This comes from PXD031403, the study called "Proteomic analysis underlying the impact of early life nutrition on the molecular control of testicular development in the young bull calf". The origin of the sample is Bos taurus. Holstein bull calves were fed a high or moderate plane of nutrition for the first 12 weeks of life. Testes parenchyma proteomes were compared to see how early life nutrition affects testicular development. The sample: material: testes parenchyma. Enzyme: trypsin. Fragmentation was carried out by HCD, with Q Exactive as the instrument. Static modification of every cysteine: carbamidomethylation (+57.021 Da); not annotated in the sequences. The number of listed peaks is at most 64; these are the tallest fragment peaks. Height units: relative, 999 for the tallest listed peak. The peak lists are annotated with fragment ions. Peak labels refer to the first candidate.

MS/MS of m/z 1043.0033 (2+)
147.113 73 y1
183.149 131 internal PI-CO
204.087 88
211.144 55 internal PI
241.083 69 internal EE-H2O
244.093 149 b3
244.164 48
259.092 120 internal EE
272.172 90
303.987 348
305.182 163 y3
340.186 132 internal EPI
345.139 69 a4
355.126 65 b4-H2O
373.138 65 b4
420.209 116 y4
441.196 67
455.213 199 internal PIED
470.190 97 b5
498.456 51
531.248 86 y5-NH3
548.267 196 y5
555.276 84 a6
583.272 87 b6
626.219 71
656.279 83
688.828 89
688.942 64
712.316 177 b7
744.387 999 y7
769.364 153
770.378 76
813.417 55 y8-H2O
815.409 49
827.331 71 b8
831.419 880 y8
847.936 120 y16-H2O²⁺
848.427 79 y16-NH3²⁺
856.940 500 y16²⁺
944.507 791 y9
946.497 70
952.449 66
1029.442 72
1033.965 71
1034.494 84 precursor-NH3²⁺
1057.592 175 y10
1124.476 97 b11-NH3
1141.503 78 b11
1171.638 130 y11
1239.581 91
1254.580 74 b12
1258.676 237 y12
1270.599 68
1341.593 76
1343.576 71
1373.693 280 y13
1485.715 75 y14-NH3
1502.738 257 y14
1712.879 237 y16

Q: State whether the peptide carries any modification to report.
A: None.

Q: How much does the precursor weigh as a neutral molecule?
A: The m/z less the proton mass (1.00728), all multiplied by 2, is 2083.992 Da.

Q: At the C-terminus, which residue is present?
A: Lysine, K.

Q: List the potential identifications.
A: GGEEPIEDSNILSPVQDGTK [0.99]

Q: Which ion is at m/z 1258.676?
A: For m/z 1258.676, the assignment is y12: the last 12 residues (SNILSPVQDGTK), charge 1+.

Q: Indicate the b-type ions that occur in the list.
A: b3, b4, b5, b6, b7, b8, b11 and b12.

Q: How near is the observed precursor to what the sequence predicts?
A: By calculation the m/z is 1043.0028, which means an error of +0.5 ppm.

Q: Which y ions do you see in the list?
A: y1, y3, y4, y5, y7, y8, y9, y10, y11, y12, y13, y14 and y16.